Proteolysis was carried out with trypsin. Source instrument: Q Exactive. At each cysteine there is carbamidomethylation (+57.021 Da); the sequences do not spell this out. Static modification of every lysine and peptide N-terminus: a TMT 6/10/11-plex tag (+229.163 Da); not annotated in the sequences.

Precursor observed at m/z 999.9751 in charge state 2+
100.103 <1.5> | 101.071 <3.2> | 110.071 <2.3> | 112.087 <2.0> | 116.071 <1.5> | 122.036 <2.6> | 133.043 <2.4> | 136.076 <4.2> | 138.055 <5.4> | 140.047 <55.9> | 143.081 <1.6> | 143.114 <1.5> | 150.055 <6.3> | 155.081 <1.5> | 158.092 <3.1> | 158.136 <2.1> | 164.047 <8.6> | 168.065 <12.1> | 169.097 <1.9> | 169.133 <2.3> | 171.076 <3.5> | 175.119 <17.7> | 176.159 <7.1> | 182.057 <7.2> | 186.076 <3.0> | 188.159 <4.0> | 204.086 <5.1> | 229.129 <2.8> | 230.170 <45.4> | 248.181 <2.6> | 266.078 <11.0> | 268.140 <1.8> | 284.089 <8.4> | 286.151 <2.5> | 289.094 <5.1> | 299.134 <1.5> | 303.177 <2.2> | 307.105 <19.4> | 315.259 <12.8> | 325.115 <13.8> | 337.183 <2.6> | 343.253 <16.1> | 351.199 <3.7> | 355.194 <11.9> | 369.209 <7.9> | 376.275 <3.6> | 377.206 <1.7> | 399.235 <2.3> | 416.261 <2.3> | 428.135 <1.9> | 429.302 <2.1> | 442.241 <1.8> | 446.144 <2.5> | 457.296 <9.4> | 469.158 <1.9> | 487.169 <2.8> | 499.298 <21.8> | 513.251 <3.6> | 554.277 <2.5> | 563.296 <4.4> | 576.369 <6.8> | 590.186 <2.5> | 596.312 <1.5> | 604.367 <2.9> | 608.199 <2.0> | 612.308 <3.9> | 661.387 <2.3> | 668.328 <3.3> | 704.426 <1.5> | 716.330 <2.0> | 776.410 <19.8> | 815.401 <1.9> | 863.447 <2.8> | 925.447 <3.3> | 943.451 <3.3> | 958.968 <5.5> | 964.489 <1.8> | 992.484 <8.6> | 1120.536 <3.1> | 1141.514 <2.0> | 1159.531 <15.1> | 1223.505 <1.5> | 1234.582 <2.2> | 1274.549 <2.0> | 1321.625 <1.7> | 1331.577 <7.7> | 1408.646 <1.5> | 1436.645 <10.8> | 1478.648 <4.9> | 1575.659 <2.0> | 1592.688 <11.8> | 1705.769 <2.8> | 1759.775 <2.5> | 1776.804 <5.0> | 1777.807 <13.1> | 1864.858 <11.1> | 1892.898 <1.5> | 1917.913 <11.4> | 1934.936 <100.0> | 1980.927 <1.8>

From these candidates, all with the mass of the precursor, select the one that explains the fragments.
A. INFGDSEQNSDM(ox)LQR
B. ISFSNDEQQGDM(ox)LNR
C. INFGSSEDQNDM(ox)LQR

Answer: A
A count of matched b and y ions gives 15 for A, 2 for B and 11 for C.

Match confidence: 0.99
Peak labels: 230.17 tag ion, 499.30 y4-64, 776.41 b5, 175.12 y1, 343.25 b1, 1159.53 y10-64, 315.26 a1, 1592.69 y14-64, 1436.65 b11, 457.30 b2, 992.48 b7, 1331.58 y12-64, 576.37 a3, 1478.65 y13-64, 563.30 y4, 943.45 y8-64, 101.07 Imm-Q, 158.09 y1-17, 1120.54 b8, 604.37 b3, 863.45 b6, 286.15 y2-17, 416.26 y3, 661.39 b4, 399.24 y3-17, 303.18 y2, 1234.58 b9, 429.30 a2, 112.09 Imm-R-17, 1274.55 y11-64, 815.40 y7-64, 964.49 a7, 1321.63 b10, 1408.65 a11